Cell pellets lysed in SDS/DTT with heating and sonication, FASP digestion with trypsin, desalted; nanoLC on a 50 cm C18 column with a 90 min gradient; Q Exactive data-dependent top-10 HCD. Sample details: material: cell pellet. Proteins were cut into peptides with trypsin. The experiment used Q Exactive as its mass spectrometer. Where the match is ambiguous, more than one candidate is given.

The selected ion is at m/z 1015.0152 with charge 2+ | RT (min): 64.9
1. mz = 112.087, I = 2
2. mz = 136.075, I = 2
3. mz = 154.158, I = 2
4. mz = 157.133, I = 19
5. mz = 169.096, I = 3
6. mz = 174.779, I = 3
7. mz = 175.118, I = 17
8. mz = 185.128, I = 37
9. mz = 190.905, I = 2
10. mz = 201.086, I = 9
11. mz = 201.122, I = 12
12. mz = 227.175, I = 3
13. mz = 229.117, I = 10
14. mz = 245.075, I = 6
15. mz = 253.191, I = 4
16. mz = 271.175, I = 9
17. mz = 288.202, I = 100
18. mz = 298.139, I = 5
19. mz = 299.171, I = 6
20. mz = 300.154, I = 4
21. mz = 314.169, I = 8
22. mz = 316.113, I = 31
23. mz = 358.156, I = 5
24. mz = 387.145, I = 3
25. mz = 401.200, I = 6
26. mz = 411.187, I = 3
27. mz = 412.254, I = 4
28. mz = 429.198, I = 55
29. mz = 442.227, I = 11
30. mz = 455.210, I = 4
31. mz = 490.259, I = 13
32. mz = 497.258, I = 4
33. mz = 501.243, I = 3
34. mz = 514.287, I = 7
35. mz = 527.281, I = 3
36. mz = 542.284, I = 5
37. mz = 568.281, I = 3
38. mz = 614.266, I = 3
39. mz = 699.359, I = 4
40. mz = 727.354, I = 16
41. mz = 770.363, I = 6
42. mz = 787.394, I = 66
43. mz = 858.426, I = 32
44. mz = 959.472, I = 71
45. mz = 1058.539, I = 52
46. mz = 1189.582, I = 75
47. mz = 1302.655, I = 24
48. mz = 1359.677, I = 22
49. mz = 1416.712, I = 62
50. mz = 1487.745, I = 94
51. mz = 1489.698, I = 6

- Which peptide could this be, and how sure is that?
  LAEDIAGGLMVTAPAESDLR, 99%

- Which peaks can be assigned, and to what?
  - 175.118: y1
- 288.202: y2
- 490.259: y4
- 787.394: y7
- 858.426: y8
- 959.472: y9
- 1058.539: y10
- 1189.582: y11
- 1302.655: y12
- 1359.677: y13
- 1416.712: y14
- 1487.745: y15
- 185.128: b2
- 314.169: b3
- 429.198: b4
- 542.284: b5
- 727.354: b8
- 271.175: y2-NH3
- 770.363: y7-NH3
- 411.187: b4-H2O
- 157.133: a2
- 401.200: a4
- 514.287: a5
- 699.359: a8
- 169.096: int AP
- 201.086: int AE
- 201.122: int VT
- 229.117: int DI
- 245.075: int ED
- 298.139: int PAE
- 299.171: int IAGG
- 300.154: int DIA
- 316.113: int AED
- 358.156: int EDI
- 112.087: immonium R-NH3

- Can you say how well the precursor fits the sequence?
  Theoretical m/z = 1015.0172, thus error = -1.9 ppm.